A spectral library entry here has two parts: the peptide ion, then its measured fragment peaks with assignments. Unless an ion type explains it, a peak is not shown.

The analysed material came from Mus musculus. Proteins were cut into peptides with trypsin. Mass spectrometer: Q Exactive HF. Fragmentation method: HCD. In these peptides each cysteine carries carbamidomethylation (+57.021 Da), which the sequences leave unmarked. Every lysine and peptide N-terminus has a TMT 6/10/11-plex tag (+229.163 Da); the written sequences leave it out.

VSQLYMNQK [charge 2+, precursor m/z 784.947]
(136.076, 27) <imm. Y>, (230.170, 999) <tag ion>, (301.244, 128) <a1>, (329.182, 80) <internal-SQL>, (329.239, 164) <b1>, (376.275, 152) <y1>, (416.270, 82) <b2>, (486.325, 22) <y2-18>, (504.335, 31) <y2>, (516.334, 99) <a3>,
(544.329, 202) <b3>, (601.351, 35) <y3-17>, (618.378, 28) <y3>, (629.418, 79) <a4>, (657.413, 99) <b4>, (749.419, 21) <y4>, (820.476, 103) <b5>, (912.480, 35) <y5>, (1025.565, 24) <y6>, (1065.562, 28) <b7>
How sure: confident, 99%

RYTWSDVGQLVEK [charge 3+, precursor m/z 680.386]
(159.092, 282) <imm. W>, (186.087, 234) <internal-GQ>, (187.108, 56) <internal-DV-28>, (203.066, 29) <internal-SD>, (215.103, 29) <internal-DV>, (230.170, 616) <tag ion>, (285.156, 38) <internal-VGQ>, (299.172, 63) <internal-GQL>, (325.695, 38) <b3^2>, (376.275, 677) <y1>,
(386.271, 90) <b1>, (389.145, 27) <internal-WSD>, (453.246, 28) <b5-18^2>, (487.308, 165) <y2-18>, (505.318, 999) <y2>, (510.758, 46) <b6-18^2>, (511.261, 58) <b6-18^2 13C>, (519.764, 850) <b6^2>, (532.309, 82) <b2-17>, (569.299, 29) <b7^2>,
(597.809, 56) <b8^2>, (604.387, 627) <y3>, (633.356, 181) <b3-17>, (661.839, 110) <b9^2>, (662.340, 160) <b9^2 13C>, (717.471, 304) <y4>, (808.468, 36) <a4>, (819.435, 50) <b4-17>, (828.501, 33) <y5-17>, (836.460, 33) <b4>,
(845.529, 27) <y5>, (885.524, 32) <y6-17>, (895.499, 30) <a5>, (902.552, 98) <y6>, (906.469, 34) <b5-17>, (923.494, 28) <b5>, (924.495, 29) <b5 13C>, (1021.494, 170) <b6-17>, (1022.498, 178) <b6-17 13C>, (1038.522, 351) <b6>,
(1039.525, 359) <b6 13C>, (1166.614, 34) <a8>, (1167.619, 35) <a8 13C>, (1194.610, 95) <b8>, (1294.674, 74) <a9>, (1322.672, 57) <b9>, (1323.674, 77) <b9 13C>
How sure: confident, 99%

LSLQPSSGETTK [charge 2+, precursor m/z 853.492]
(230.170, 999) <tag ion>, (315.259, 103) <a1>, (343.254, 330) <b1>, (376.275, 111) <y1>, (402.291, 61) <a2>, (430.287, 331) <b2>, (477.323, 68) <y2>, (515.375, 99) <a3>, (543.371, 215) <b3>, (643.434, 113) <a4>,
(671.429, 333) <b4>, (1035.552, 342) <y8>
How sure: confident, 99%

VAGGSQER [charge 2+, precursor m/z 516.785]
(157.108, 28) <y1-18>, (158.092, 286) <y1-17>, (175.119, 841) <y1>, (186.087, 31) <internal-AGG>, (198.087, 48) <internal-SQ-18>, (216.098, 47) <internal-SQ>, (230.170, 999) <tag ion>, (240.098, 24) <internal-QE-18>, (255.109, 55) <internal-GSQ-18>, (258.108, 14) <internal-QE>,
(273.119, 51) <internal-GSQ>, (287.135, 99) <y2-17>, (301.243, 275) <a1>, (304.162, 57) <y2>, (329.238, 289) <b1>, (345.140, 25) <internal-SQE>, (372.281, 27) <a2>, (400.275, 128) <b2>, (402.162, 15) <internal-GSQE>, (415.193, 33) <y3-17>,
(432.220, 29) <y3>, (457.297, 146) <b3>, (486.324, 41) <a4>, (502.226, 15) <y4-17>, (514.319, 289) <b4>, (519.252, 24) <y4>, (573.356, 142) <a5>, (576.273, 39) <y5>, (583.340, 94) <b5-18>, (601.351, 248) <b5>,
(616.268, 49) <y6-17>, (633.296, 101) <y6>, (687.304, 77) <y7-17>, (701.414, 76) <a6>, (704.332, 321) <y7>, (711.400, 13) <b6-18>, (729.409, 125) <b6>, (830.456, 36) <a7>, (858.455, 24) <b7>
How sure: confident, 99%

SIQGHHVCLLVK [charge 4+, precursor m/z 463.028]
(133.043, 156) <imm. C(cam)>, (209.140, 90) <internal-HV-28>, (230.170, 277) <tag ion>, (237.135, 90) <internal-HV>, (317.202, 116) <b1>, (359.249, 14) <y1-17>, (376.275, 999) <y1>, (376.716, 23) <b5^2>, (402.291, 28) <a2>, (430.286, 149) <b2>,
(431.217, 19) <internal-GHHV>, (445.246, 314) <b6^2>, (475.344, 891) <y2>, (494.780, 82) <b7^2>, (558.345, 126) <b3>, (574.795, 59) <b8^2>, (588.428, 110) <y3>, (615.366, 201) <b4>, (724.430, 313) <a5>, (735.400, 17) <b5-17>,
(752.425, 750) <b5>, (861.488, 16) <a6>, (889.486, 19) <b6>
How sure: confident, 99%

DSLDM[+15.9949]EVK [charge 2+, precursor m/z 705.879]
(230.170, 999) <tag ion>, (317.202, 31) <a1>, (345.197, 160) <b1>, (359.249, 26) <y1-17>, (376.275, 334) <y1>, (404.233, 43) <a2>, (432.229, 138) <b2>, (475.343, 39) <y2>, (517.318, 29) <a3>, (545.312, 38) <b3>,
(604.385, 45) <y3>, (632.345, 88) <a4>, (660.340, 316) <b4>, (673.881, 107) <p-64^2>, (687.423, 110) <y4-64>, (743.377, 44) <b5-64>, (802.448, 43) <y5-64>, (872.418, 99) <b6-64>, (915.532, 31) <y6-64>
How sure: confident, 99%